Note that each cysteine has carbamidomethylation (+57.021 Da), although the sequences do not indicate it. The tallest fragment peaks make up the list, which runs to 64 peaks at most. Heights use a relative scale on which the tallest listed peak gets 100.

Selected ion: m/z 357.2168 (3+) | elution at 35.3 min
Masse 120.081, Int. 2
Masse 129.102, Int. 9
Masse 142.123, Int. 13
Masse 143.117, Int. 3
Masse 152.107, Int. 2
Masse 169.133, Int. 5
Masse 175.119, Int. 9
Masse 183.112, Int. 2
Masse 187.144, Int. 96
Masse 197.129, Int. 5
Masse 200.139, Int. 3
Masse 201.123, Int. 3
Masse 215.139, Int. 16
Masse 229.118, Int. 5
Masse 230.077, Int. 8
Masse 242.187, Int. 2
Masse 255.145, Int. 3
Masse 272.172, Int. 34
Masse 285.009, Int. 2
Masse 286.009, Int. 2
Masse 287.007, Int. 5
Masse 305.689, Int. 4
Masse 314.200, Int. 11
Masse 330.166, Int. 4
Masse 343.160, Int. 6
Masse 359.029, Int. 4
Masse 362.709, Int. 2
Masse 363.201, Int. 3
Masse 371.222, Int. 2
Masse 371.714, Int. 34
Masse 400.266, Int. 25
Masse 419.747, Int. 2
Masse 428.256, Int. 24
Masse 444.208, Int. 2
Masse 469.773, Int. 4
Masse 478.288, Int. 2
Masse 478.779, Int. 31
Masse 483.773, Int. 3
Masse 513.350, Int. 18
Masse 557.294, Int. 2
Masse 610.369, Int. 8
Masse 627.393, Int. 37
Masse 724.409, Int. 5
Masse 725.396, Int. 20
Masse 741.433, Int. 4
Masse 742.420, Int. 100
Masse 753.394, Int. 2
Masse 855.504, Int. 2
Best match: ITIN[Deamidated]NLKPR
ID confidence: near certain
Calculated monoisotopic mass: 1068.6291 Da
Error: -0.5 ppm
Intensity explained: 88%
Backbone bonds with an ion: 8 of 8
Protein match: Pregnancy-specific beta-1-glycoprotein 8 (PSG8, Q9UQ74)
Residues: 244-252
Taxon: Homo sapiens
Ion assignments:
ion	m/z
y1+	175.119
y2+	272.172
y3+	400.266
y4+	513.350
y5+	627.393
y5++	314.200
y6+	742.420
y6++	371.714
y7+	855.504
y7++	428.256
y8++	478.779
b2+	215.139
b5+	557.294
y2-NH3+	255.145
y5-NH3+	610.369
y5-NH3++	305.689
y6-NH3+	725.396
y6-NH3++	363.201
y7-NH3++	419.747
y8-H2O++	469.773
b2-H2O+	197.129
a2+	187.144
int. IN[Deamidated]-CO	201.123
int. IN[Deamidated]	229.118
int. N[Deamidated]N	230.077
int. LK	242.187
int. TIN[Deamidated]	330.166
int. IN[Deamidated]N	343.160
int. TIN[Deamidated]N	444.208

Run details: The sample was taken from Homo sapiens. MS2 fragmentation method: HCD.